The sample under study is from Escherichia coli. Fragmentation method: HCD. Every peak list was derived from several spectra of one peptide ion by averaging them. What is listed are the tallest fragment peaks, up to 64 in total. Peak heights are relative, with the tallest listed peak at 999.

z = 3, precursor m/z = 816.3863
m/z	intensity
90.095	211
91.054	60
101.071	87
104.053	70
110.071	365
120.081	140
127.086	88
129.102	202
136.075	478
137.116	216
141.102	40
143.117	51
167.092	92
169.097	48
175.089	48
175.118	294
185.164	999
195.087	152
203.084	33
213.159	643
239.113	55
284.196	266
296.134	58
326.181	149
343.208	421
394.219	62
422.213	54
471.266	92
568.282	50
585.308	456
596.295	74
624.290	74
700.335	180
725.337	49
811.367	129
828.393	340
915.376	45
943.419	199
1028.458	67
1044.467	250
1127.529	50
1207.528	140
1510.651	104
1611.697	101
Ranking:
* LVAMGGIGHTSCLYTDQDNQPAR | very strong, 99%
Monoisotopic mass: 2446.1369 Da
Intensity explained: 82%
Cleavages seen: 14 of 22
From protein: Bifunctional aldehyde-alcohol dehydrogenase AdhE (adhE, P0A9Q7)
Order taken from the database: L1-V2, M4-H9, S11-C12, P21-A22
Interpreted peaks: y1 at 175.118 | y3 at 343.208 | y4 at 471.266 | y5 at 585.308 | y6 at 700.335 | y7 at 828.393 | y8 at 943.419 | y9 at 1044.467 | y10 at 1207.528 | y13 at 1510.651 | y14 at 1611.697 | b2 at 213.159 | b3 at 284.196 | b12 at 1127.529 | y3-NH3 at 326.181 | y5-NH3 at 568.282 | y7-NH3 at 811.367 | a2 at 185.164 | internal PA-CO at 141.102 | internal GH-CO at 167.092 | internal PA at 169.097 | internal AM-CO at 175.089 | internal GH at 195.087 | internal AM at 203.084 | internal HT at 239.113 | internal GHT at 296.134 | imm. Q at 101.071 | imm. M at 104.053 | imm. H at 110.071 | imm. Y at 136.075